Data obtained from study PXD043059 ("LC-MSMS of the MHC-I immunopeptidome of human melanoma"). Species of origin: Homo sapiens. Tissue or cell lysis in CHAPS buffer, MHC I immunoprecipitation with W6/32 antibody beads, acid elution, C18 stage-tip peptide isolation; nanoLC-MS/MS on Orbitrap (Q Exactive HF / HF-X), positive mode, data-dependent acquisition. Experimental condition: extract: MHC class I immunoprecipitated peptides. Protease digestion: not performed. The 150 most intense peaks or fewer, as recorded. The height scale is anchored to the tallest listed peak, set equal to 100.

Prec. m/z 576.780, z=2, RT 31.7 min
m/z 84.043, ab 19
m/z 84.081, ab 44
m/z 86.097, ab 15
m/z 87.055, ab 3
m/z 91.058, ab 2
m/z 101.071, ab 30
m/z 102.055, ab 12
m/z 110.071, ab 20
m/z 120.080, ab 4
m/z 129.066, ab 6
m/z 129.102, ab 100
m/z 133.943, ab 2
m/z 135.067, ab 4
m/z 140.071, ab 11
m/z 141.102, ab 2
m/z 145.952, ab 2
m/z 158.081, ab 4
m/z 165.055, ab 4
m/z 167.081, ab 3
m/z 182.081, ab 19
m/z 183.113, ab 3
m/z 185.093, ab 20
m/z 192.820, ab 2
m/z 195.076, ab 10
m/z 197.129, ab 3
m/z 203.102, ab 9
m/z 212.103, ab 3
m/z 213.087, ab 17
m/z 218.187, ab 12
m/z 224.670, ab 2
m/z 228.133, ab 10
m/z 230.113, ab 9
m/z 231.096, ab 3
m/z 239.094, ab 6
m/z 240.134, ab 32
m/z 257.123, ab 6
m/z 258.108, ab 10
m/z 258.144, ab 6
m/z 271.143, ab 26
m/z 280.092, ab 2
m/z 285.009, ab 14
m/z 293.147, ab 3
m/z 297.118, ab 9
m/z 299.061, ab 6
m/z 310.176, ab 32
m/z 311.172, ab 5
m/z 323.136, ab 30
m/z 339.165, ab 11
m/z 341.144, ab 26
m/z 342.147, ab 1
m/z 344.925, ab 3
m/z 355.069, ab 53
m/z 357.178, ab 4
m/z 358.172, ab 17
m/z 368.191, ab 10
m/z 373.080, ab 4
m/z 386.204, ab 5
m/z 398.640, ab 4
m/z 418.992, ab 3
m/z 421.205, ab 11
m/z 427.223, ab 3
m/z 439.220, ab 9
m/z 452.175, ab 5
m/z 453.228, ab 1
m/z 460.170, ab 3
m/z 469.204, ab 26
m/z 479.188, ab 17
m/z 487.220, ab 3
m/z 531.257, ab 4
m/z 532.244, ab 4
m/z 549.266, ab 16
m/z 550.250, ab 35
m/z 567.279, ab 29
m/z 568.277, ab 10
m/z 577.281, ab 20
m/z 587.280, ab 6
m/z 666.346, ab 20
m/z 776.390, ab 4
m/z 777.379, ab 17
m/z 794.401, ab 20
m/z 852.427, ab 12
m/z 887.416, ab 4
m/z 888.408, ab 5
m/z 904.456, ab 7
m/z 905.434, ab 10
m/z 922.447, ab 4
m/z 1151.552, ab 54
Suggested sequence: ETQQVQEKY (99%)
Formula: C49H77N13O19; Monoisotopic mass: 1151.5459 Da; Bonds covered: 7 of 8; Protein match: ETS-related transcription factor Elf-1 (ELF1, P32519); Organism: Homo sapiens; Observed mass: 1151.545 Da; Order taken from the database: E1-T2
Peak annotations:
Imm-E-H2O	84.043
Imm-K-NH3	84.081
Imm-Q	101.071
a1	102.055
y1	182.081
a2	203.102
b2-H2O	213.087
b2	231.096
y2-NH3	293.147
y2	310.176
int VQE-H2O	339.165
b3-H2O	341.144
b3-H2O iso1	342.147
int VQE	357.178
int TQQ	358.172
int QEK-H2O	368.191
int QEK	386.204
y3-H2O	421.205
y3	439.220
y7-NH3++	453.228
b4-H2O	469.204
b4	487.220
y4-H2O	549.266
y4-NH3	550.250
y4	567.279
y5	666.346
y6-H2O	776.390
y6-NH3	777.379
y6	794.401
y7-H2O	904.456
y7-NH3	905.434
y7	922.447